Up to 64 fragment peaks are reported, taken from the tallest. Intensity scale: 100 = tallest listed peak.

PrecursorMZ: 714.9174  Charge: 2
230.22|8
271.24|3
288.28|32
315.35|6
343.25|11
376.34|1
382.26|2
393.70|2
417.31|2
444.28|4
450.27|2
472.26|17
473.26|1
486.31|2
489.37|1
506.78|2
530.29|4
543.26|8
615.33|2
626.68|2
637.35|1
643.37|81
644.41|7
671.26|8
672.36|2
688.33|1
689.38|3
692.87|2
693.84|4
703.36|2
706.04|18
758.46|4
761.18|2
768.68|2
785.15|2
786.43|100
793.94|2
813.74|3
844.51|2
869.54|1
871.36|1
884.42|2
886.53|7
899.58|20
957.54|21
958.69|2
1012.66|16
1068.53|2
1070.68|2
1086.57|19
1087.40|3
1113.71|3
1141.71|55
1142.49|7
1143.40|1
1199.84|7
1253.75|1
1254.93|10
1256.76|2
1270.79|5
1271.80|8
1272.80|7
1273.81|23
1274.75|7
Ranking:
* [TMT6plex]-LEAQDILELR (very high)
Calculated monoisotopic mass: 1427.8187 Da
Precursor error: +1.1 ppm
Intensity explained: 78%
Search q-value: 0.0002
Observed mass: 1427.820 Da
Fragment matches: 271.24 y2-NH3, 288.28 y2, 315.35 a1, 343.25 b1, 444.28 a2, 472.26 b2, 473.26 b2 iso1, 530.29 y4, 543.26 b3, 643.37 y5, 644.41 y5 iso1, 671.26 b4, 672.36 b4 iso1, 706.04 parent-H2O++, 786.43 b5, 886.53 y7, 899.58 b6, 957.54 y8, 958.69 y8 iso1, 1012.66 b7, 1086.57 y9, 1087.40 y9 iso1, 1113.71 a8, 1141.71 b8, 1254.93 b9

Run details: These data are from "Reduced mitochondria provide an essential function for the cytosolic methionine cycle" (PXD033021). In terms of species, the sample is from Paratrimastix pyriformis. Sample details: material: cells; tmt channels: differential centrifugation subcellular fractions (LOPIT). Cleavage enzyme: trypsin. The instrument was Orbitrap Fusion, and the fragmentation method was CID. Fragments were measured at unit resolution, so match them within 0.5 m/z.